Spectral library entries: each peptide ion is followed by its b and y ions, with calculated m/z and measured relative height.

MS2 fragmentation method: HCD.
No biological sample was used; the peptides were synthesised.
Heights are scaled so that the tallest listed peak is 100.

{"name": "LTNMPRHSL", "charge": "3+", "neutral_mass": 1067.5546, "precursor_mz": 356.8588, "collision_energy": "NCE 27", "masses": [609.347, 740.387, 478.243, 219.134, 427.719, 370.697, 469.237, 110.071, 854.430, 132.102, 356.193, 305.177, 215.139], "heights": [100, 34, 34, 14, 10, 9, 8, 8, 8, 8, 7, 7, 3], "ion": ["y5", "y6", "y8^2", "y2", "y7^2", "y6^2", "b8^2", "imm(H)", "y7", "y1", "y3", "y5^2", "b2"]}

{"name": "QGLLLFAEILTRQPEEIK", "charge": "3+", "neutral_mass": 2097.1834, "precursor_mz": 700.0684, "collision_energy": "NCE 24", "masses": [787.433, 843.975, 900.517, 713.899, 299.171, 678.380, 957.059, 985.570, 985.572, 260.197, 613.859, 147.113, 186.087, 615.335, 412.255, 500.775], "heights": [100, 57, 31, 29, 13, 11, 10, 8, 8, 5, 4, 4, 4, 3, 3, 3], "ion": ["y13^2", "y14^2", "y15^2", "y12^2", "b3", "y11^2", "y16^2", "y17^2", "b9", "y2", "y10^2", "y1", "b2", "y5", "b4", "y8^2"]}

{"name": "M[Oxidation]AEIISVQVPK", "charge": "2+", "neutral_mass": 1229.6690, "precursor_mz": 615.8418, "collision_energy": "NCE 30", "masses": [244.166, 348.122, 219.080, 770.477, 657.393, 883.561, 1012.604, 461.206, 147.113, 471.293, 343.234, 574.291, 1083.641, 888.450], "heights": [100, 90, 90, 68, 64, 49, 38, 33, 31, 15, 11, 9, 7, 7], "ion": ["y2", "b3", "b2", "y7", "y6", "y8", "y9", "b4", "y1", "y4", "y3", "b5", "y10", "b8"]}

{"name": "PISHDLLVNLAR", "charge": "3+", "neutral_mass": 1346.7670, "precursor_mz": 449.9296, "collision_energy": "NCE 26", "masses": [473.283, 572.352, 332.177, 275.635, 663.346, 776.430, 388.719, 550.262, 685.436, 359.240, 246.156, 569.322, 625.864, 286.679, 175.119, 438.253, 798.520, 495.274, 218.121, 525.806, 875.499, 211.144, 913.547, 237.145, 435.235, 989.541, 343.221, 298.176, 180.124], "heights": [100, 81, 74, 38, 38, 32, 29, 29, 28, 18, 13, 12, 10, 7, 6, 5, 5, 4, 4, 4, 4, 3, 3, 3, 3, 2, 2, 1, 1], "ion": ["y4", "y5", "b6^2", "b5^2", "b6", "b7", "b7^2", "b5", "y6", "y3", "y2", "y10^2", "y11^2", "y5^2", "y1", "b8^2", "y7", "b9^2", "b4^2", "y9^2", "b8", "b2", "y8", "y4^2", "b4", "b9", "y6^2", "b3", "y3^2"]}

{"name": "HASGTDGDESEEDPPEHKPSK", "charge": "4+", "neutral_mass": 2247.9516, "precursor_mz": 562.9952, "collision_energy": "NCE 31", "masses": [460.253, 690.326, 741.280, 919.500, 646.810, 331.198, 569.231, 626.253, 582.288, 754.847, 454.204, 517.767, 411.727, 870.322, 822.447, 209.103, 459.293, 596.352, 353.157, 460.553, 435.665, 147.113, 479.181, 957.354, 313.630, 1034.526, 234.145, 285.119], "heights": [100, 29, 19, 17, 11, 11, 10, 10, 10, 8, 7, 7, 6, 6, 6, 5, 3, 3, 3, 2, 2, 2, 2, 2, 2, 2, 1, 1], "ion": ["y8^2", "y12^2", "b8", "y8", "y11^2", "y3", "b6", "b7", "y10^2", "y13^2", "b5", "y9^2", "y7^2", "b9", "y7", "b2", "y4", "y5", "b4", "y12^3", "b9^2", "y1", "b10^2", "b10", "b7^2", "y9", "y2", "b6^2"]}

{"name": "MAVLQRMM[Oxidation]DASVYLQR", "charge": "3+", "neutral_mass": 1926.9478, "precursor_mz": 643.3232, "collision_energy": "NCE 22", "masses": [863.442, 813.908, 757.366, 203.085, 898.961, 615.286, 302.153, 579.325, 765.425, 582.272, 693.337, 489.240, 546.754, 416.262, 1098.525, 175.119], "heights": [100, 95, 70, 52, 50, 39, 35, 33, 24, 19, 16, 15, 14, 6, 4, 4], "ion": ["y14^2", "y13^2", "y12^2", "b2", "y15^2", "y10^2", "b3", "y4", "y6", "b10^2", "y11^2", "b8^2", "b9^2", "y3", "y9", "y1"]}

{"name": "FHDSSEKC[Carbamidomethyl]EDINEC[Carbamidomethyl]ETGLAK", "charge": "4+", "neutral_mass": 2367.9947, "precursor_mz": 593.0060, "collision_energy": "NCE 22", "masses": [618.235, 618.346, 674.777, 489.303, 731.799, 778.376, 796.320, 531.216, 388.255, 907.419, 218.150, 389.692, 454.213, 511.235, 147.113, 285.135, 560.722, 412.493, 488.202, 703.268, 245.155, 1019.891, 1021.462, 940.857, 416.185, 331.234, 876.335, 496.201, 487.194, 352.138], "heights": [100, 64, 64, 52, 48, 45, 39, 27, 23, 21, 15, 14, 12, 11, 9, 8, 7, 7, 5, 5, 5, 4, 4, 3, 3, 2, 2, 2, 2, 1], "ion": ["b10^2", "y6", "b11^2", "y5", "b12^2", "y7", "b13^2", "b13^3", "y4", "y8", "y2", "y7^2", "y8^2", "y9^2", "y1", "b2", "b9^2", "b10^3", "b12^3", "b6", "y5^2", "b17^2", "y9", "b15^2", "b7^2", "y3", "b14^2", "b8^2", "b4", "b6^2"]}

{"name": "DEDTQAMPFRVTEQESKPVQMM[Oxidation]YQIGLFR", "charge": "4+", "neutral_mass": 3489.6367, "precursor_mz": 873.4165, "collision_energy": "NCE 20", "masses": [900.793, 968.152, 868.442, 944.473, 660.247, 1010.838, 461.151, 791.288, 492.293, 245.077, 1044.521, 360.104, 733.436, 1043.534, 896.499, 857.444, 1082.863, 1050.516, 589.210, 605.377, 985.995, 749.881, 1101.040, 696.317, 1298.080, 921.966, 1174.575, 175.119, 760.838, 767.385], "heights": [100, 49, 46, 41, 28, 26, 25, 21, 19, 18, 15, 15, 13, 12, 11, 11, 10, 10, 9, 9, 9, 7, 6, 6, 5, 5, 5, 4, 3, 3], "ion": ["y22^3", "y24^3", "y21^3", "y23^3", "b6", "y25^3", "b4", "b7", "y4", "b2", "y26^3", "b3", "y6", "y8", "y7", "y14^2", "y27^3", "y17^2", "b5", "y5", "y16^2", "y12^2", "y18^2", "b12^2", "b22^2", "y15^2", "y9", "y1", "b13^2", "y19^3"]}

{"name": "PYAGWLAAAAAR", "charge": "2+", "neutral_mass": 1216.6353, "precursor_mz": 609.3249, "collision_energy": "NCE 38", "masses": [261.123, 957.526, 530.305, 643.389, 886.489, 175.119, 1120.590, 332.160, 459.267, 389.182, 829.468, 388.230, 317.193, 246.156, 575.261, 688.345, 759.382], "heights": [100, 83, 63, 57, 52, 38, 33, 33, 25, 21, 19, 13, 8, 6, 4, 2, 1], "ion": ["b2", "y10", "y6", "y7", "y9", "y1", "y11", "b3", "y5", "b4", "y8", "y4", "y3", "y2", "b5", "b6", "b7"]}

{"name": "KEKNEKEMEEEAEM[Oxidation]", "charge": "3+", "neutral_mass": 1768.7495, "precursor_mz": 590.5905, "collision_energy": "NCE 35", "masses": [166.053, 738.338, 702.819, 802.859, 638.298, 573.777, 757.420, 629.325, 295.096, 1146.546, 886.463, 258.145, 509.255, 386.240], "heights": [100, 28, 23, 18, 13, 6, 6, 5, 5, 4, 3, 2, 2, 2], "ion": ["y1", "b12^2", "b11^2", "b13^2", "b10^2", "b9^2", "b6", "b5", "y2", "b9", "b7", "b2", "b8^2", "b3"]}